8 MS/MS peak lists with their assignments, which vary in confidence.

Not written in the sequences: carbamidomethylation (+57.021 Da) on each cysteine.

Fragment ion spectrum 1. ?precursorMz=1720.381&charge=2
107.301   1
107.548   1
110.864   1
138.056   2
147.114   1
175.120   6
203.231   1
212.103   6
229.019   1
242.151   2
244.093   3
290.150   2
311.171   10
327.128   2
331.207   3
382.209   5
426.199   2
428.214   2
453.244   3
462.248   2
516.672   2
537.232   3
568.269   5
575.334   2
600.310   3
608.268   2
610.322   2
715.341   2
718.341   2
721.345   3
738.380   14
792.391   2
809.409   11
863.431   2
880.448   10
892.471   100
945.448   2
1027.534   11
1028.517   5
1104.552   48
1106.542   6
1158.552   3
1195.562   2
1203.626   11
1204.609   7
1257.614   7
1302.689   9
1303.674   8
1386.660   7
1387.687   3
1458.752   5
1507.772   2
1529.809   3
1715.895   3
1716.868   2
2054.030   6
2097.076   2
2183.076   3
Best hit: ALQDPNVAAFMVEPIQGEAGVVVPDPGYLMGVR
Confidence in the match: 99%
Modified residues: none
Peak labels: 175.120 -> y1 | 331.207 -> y3 | 462.248 -> y4 | 575.334 -> y5 | 892.471 -> y8 | 1104.552 -> y10 | 1203.626 -> y11 | 1302.689 -> y12 | 1458.752 -> y14 | 1529.809 -> y15 | 1715.895 -> y17 | 2183.076 -> y21 | 428.214 -> b4 | 738.380 -> b7 | 809.409 -> b8 | 880.448 -> b9 | 1027.534 -> b10 | 1158.552 -> b11 | 1257.614 -> b12 | 1386.660 -> b13 | 721.345 -> b7-NH3 | 792.391 -> b8-NH3 | 863.431 -> b9-NH3 | 212.103 -> int PN | 242.151 -> int LQ | 244.093 -> int QD | 290.150 -> int AAF | 311.171 -> int PNV | 327.128 -> int DPN | 382.209 -> int PNVA | 426.199 -> int DPNV | 453.244 -> int PNVAA | 600.310 -> int PNVAAF

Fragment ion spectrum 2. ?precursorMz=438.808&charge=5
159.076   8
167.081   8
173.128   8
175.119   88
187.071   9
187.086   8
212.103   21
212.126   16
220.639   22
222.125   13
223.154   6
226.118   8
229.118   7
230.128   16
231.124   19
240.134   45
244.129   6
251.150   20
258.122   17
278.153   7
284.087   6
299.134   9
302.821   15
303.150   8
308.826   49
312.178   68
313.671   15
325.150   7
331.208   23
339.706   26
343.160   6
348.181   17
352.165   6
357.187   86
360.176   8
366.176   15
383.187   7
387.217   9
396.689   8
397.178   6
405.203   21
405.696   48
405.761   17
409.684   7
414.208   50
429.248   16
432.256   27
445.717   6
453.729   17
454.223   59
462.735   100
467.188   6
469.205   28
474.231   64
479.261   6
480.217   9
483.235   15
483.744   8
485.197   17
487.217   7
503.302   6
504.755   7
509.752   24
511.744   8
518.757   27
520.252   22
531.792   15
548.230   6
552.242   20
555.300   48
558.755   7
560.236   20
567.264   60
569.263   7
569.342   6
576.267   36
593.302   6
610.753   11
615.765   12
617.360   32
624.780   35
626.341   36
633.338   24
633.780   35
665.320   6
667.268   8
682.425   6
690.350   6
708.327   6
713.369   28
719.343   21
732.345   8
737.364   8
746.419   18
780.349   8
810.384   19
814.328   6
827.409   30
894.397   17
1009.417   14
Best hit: EKNDIHLDADDPNSADKHR
Confidence in the match: 99%
Modified residues: none
Peak labels: 175.119 -> y1 | 312.178 -> y2 | 220.639 -> y3^2 | 555.300 -> y4 | 278.153 -> y4^2 | 626.341 -> y5 | 313.671 -> y5^2 | 713.369 -> y6 | 357.187 -> y6^2 | 827.409 -> y7 | 414.208 -> y7^2 | 462.735 -> y8^2 | 308.826 -> y8^3 | 520.252 -> y9^2 | 487.217 -> b4 | 737.364 -> b6 | 483.235 -> b8^2 | 518.757 -> b9^2 | 576.267 -> b10^2 | 633.780 -> b11^2 | 212.126 -> y3-NH3^2 | 348.181 -> y6-H2O^2 | 810.384 -> y7-NH3 | 405.203 -> y7-H2O^2 | 405.696 -> y7-NH3^2 | 453.729 -> y8-H2O^2 | 454.223 -> y8-NH3^2 | 240.134 -> b2-H2O | 469.205 -> b4-H2O | 719.343 -> b6-H2O | 360.176 -> b6-H2O^2 | 474.231 -> b8-H2O^2 | 509.752 -> b9-H2O^2 | 567.264 -> b10-H2O^2 | 624.780 -> b11-H2O^2 | 159.076 -> int SA | 187.071 -> int DA | 212.103 -> int PN | 223.154 -> int IH-CO | 229.118 -> int DI | 244.129 -> int DK | 251.150 -> int IH | 299.134 -> int PNS | 343.160 -> int NDI | 366.176 -> int DIH | 479.261 -> int DIHL | 480.217 -> int NDIH | 485.197 -> int PNSAD

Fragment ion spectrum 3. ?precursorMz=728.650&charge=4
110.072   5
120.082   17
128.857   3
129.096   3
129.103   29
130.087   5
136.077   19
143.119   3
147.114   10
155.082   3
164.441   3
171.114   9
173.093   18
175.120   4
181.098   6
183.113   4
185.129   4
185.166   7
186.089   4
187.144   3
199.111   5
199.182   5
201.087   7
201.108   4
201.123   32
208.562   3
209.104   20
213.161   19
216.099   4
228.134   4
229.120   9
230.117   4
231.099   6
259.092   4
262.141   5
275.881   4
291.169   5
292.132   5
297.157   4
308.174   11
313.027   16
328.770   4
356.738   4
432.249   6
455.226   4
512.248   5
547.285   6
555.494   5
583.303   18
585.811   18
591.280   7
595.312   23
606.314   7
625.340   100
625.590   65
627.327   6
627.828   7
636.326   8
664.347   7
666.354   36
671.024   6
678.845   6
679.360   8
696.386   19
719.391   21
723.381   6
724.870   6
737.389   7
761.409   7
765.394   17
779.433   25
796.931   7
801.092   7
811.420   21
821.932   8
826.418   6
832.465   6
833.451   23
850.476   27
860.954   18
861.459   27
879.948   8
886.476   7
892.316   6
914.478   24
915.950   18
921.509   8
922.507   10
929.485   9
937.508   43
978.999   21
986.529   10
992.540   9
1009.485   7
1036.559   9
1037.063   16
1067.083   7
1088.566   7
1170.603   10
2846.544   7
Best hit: (ac)-DAGQISGLNVLRVINEPTAAALAYGLDK
Confidence in the match: 90%
Modified residues: acetylation on the N-terminus
Peak labels: 147.114 -> y1 | 262.141 -> y2 | 432.249 -> y4 | 595.312 -> y5 | 666.354 -> y6 | 779.433 -> y7 | 850.476 -> y8 | 921.509 -> y9 | 992.540 -> y10 | 796.931 -> b15^2 | 861.459 -> b16^2 | 1067.083 -> b21^2 | 129.103 -> y1-H2O | 130.087 -> y1-NH3 | 761.409 -> y7-H2O | 832.465 -> y8-H2O | 833.451 -> y8-NH3 | 765.394 -> y15-NH3^2 | 625.340 -> b12-NH3^2 | 201.087 -> a2 | 292.132 -> int AYG | 136.077 -> Y immonium

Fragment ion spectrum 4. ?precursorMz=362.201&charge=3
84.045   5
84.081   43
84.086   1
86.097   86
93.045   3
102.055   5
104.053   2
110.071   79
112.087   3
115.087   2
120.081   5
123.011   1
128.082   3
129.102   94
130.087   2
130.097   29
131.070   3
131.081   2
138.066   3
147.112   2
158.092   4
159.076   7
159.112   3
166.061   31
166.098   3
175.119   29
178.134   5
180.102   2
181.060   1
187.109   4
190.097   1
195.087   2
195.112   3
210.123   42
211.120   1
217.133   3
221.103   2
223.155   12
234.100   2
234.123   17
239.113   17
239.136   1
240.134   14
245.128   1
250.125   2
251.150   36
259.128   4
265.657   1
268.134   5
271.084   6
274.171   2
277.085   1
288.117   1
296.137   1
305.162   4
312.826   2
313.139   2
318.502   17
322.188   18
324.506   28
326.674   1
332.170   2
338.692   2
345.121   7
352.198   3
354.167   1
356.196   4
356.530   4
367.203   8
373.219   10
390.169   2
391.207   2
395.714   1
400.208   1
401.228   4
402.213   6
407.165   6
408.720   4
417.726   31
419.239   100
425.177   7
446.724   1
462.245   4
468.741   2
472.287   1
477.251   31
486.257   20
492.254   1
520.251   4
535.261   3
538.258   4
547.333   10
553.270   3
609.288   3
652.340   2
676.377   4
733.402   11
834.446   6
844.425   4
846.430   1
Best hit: IHTGEKPFR
Confidence in the match: 80%
Runners-up: LHTGEKPFR, 20%
I/L variants: identical fragment masses.
Peak labels under the best match: 175.119 -> y1 | 322.188 -> y2 | 419.239 -> y3 | 210.123 -> y3^2 | 547.333 -> y4 | 274.171 -> y4^2 | 676.377 -> y5 | 338.692 -> y5^2 | 733.402 -> y6 | 367.203 -> y6^2 | 834.446 -> y7 | 417.726 -> y7^2 | 486.257 -> y8^2 | 324.506 -> y8^3 | 251.150 -> b2 | 352.198 -> b3 | 538.258 -> b5 | 158.092 -> y1-NH3 | 305.162 -> y2-NH3 | 401.228 -> y3-H2O | 402.213 -> y3-NH3 | 265.657 -> y4-NH3^2 | 408.720 -> y7-H2O^2 | 477.251 -> y8-H2O^2 | 391.207 -> b4-H2O | 520.251 -> b5-H2O | 223.155 -> a2 | 356.196 -> parent-H2O^3 | 131.081 -> int TG-CO | 159.076 -> int TG | 211.120 -> int HT-CO | 217.133 -> int PF-CO | 221.103 -> int HT-H2O | 239.113 -> int HT | 245.128 -> int PF | 288.117 -> int TGE | 296.137 -> int HTG | 425.177 -> int HTGE | 84.045 -> E-H2O immonium | 84.081 -> K-NH3 immonium | 86.097 -> L/I immonium | 102.055 -> E immonium | 110.071 -> H immonium | 112.087 -> R-NH3 immonium | 120.081 -> F immonium | 356.530 -> parent-H2O^3 iso1

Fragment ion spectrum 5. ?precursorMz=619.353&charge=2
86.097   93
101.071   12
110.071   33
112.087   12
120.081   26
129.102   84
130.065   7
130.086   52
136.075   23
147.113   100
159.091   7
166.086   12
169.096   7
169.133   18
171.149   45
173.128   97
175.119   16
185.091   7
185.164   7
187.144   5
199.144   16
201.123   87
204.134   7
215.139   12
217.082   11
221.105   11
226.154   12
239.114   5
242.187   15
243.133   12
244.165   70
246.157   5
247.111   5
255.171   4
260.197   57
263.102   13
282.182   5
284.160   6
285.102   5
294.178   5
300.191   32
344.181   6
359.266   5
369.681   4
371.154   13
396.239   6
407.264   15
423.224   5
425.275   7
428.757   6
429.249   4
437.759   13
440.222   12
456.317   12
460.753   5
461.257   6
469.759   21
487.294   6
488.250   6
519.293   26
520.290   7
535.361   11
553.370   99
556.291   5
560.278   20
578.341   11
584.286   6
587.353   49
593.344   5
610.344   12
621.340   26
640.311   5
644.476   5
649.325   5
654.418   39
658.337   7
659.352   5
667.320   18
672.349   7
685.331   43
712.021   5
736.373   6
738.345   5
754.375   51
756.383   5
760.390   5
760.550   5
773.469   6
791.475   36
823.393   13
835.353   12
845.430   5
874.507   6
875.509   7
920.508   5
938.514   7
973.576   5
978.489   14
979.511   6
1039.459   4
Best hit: SLVM(ox)HTPPVLK
Confidence in the match: 99%
Modified residues: oxidation on M4
Peak labels: 147.113 -> y1 | 260.197 -> y2 | 359.266 -> y3 | 456.317 -> y4 | 553.370 -> y5 | 654.418 -> y6 | 791.475 -> y7 | 396.239 -> y7^2 | 938.514 -> y8 | 469.759 -> y8^2 | 519.293 -> y9^2 | 201.123 -> b2 | 300.191 -> b3 | 584.286 -> b5 | 685.331 -> b6 | 440.222 -> b8^2 | 129.102 -> y1-H2O | 130.086 -> y1-NH3 | 242.187 -> y2-H2O | 773.469 -> y7-H2O | 874.507 -> y8-CH4SO | 920.508 -> y8-H2O | 437.759 -> y8-CH4SO^2 | 460.753 -> y8-H2O^2 | 973.576 -> y9-CH4SO | 487.294 -> y9-CH4SO^2 | 282.182 -> b3-H2O | 520.290 -> b5-CH4SO | 667.320 -> b6-H2O | 173.128 -> a2 | 556.291 -> a5 | 587.353 -> parent-CH4SO^2 | 610.344 -> parent-H2O^2 | 221.105 -> int HT-H2O | 239.114 -> int HT | 247.111 -> int VM(ox) | 285.102 -> int M(ox)H | 294.178 -> int PPV | 407.264 -> int PPVL | 86.097 -> L/I immonium | 110.071 -> H immonium | 875.509 -> y8-CH4SO iso1

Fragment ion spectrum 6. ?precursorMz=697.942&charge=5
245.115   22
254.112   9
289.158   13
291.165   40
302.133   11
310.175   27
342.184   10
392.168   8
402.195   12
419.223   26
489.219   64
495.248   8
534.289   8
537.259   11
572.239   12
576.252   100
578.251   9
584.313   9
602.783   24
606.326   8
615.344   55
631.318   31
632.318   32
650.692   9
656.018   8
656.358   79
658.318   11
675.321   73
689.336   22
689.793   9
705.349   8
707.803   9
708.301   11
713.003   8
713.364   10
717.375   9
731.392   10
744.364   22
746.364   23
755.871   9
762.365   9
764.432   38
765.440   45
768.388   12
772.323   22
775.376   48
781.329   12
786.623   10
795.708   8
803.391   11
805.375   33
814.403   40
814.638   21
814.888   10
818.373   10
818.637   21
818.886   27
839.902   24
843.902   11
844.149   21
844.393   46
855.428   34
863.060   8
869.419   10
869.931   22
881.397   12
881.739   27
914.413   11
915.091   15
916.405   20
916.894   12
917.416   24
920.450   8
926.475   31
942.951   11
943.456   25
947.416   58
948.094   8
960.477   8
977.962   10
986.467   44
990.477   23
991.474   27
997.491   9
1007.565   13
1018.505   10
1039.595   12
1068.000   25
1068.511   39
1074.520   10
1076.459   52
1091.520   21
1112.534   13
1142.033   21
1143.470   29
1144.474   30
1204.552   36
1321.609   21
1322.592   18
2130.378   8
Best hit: ITEATKTVGSDTFYSFKYEIKEGDCPVQSGK
Confidence in the match: 99%
Modified residues: only the fixed ones
Peak labels: 291.165 -> y3 | 419.223 -> y4 | 615.344 -> y6 | 775.376 -> y7 | 947.416 -> y9 | 1076.459 -> y10 | 1204.552 -> y11 | 602.783 -> y11^2 | 402.195 -> y11^3 | 805.375 -> y14^2 | 537.259 -> y14^3 | 869.419 -> y15^2 | 942.951 -> y16^2 | 986.467 -> y17^2 | 1068.000 -> y18^2 | 1321.609 -> y23^2 | 881.397 -> y23^3 | 914.413 -> y24^3 | 948.094 -> y25^3 | 675.321 -> y30^5 | 977.962 -> y17-NH3^2 | 302.133 -> int TEA | 534.289 -> int KYEI | 881.739 -> y23^3 iso1 | 1068.511 -> y18^2 iso1

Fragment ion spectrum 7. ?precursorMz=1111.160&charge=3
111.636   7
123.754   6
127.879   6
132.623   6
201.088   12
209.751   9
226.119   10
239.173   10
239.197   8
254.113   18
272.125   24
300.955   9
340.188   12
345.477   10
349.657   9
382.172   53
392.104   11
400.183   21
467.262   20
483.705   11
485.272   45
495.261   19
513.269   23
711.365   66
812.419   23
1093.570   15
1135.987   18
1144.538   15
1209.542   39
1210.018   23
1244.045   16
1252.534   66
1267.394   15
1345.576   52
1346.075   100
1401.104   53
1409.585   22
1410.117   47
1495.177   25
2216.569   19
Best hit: EAAAGIQWSEEETEDEEEEKEVTPESGPPK via the M+1 peak
Confidence in the match: 65%
Runners-up: EAAAGIQ(deam)WSEEETEDEEEEKEVTPESGPPK, 25%
The 1 Da shift has two readings: isotope or deamidation.
Peak labels under the best match: 485.272 -> y5 | 711.365 -> y7 | 812.419 -> y8 | 1252.534 -> y22^2 | 1345.576 -> y23^2 | 1409.585 -> y24^2 | 201.088 -> b2 | 272.125 -> b3 | 400.183 -> b5 | 513.269 -> b6 | 467.262 -> y5-H2O | 1135.987 -> y20-NH3^2 | 1244.045 -> y22-NH3^2 | 1401.104 -> y24-NH3^2 | 254.113 -> b3-H2O | 382.172 -> b5-H2O | 495.261 -> b6-H2O | 1346.075 -> y23^2 iso1

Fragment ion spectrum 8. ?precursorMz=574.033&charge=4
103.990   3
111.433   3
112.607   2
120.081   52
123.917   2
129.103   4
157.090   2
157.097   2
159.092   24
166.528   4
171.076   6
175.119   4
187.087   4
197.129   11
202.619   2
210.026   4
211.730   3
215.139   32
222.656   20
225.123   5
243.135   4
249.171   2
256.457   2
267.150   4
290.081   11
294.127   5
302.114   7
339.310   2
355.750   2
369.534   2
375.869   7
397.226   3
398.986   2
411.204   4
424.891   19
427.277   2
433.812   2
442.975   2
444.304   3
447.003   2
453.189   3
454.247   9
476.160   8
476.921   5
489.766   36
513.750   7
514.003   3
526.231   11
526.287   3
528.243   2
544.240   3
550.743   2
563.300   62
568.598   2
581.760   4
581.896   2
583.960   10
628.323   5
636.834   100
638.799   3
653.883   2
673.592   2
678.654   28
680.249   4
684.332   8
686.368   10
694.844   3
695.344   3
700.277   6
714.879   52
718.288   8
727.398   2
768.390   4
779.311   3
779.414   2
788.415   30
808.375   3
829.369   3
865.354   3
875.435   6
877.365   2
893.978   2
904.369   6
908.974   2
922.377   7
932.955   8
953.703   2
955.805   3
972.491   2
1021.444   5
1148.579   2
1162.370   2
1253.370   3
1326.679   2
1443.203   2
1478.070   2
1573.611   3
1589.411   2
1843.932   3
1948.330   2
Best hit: (carb)-EIWDMFGVFFANHPDLRR
Confidence in the match: 99%
Modified residues: carbamylation on the N-terminus
Peak labels: 175.119 -> y1 | 444.304 -> y3 | 222.656 -> y3^2 | 397.226 -> y6^2 | 454.247 -> y7^2 | 489.766 -> y8^2 | 563.300 -> y9^2 | 375.869 -> y9^3 | 636.834 -> y10^2 | 424.891 -> y10^3 | 686.368 -> y11^2 | 714.879 -> y12^2 | 476.921 -> y12^3 | 788.415 -> y13^2 | 718.288 -> b5 | 865.354 -> b6 | 922.377 -> b7 | 1021.444 -> b8 | 427.277 -> y3-NH3 | 628.323 -> y10-NH3^2 | 779.414 -> y13-H2O^2 | 700.277 -> b5-H2O | 904.369 -> b7-H2O | 129.103 -> int GV-CO | 157.097 -> int GV | 302.114 -> int WD | 120.081 -> F immonium | 159.092 -> W immonium

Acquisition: The sample originates from Homo sapiens. Digestion protease: trypsin. Ions fragmented via HCD.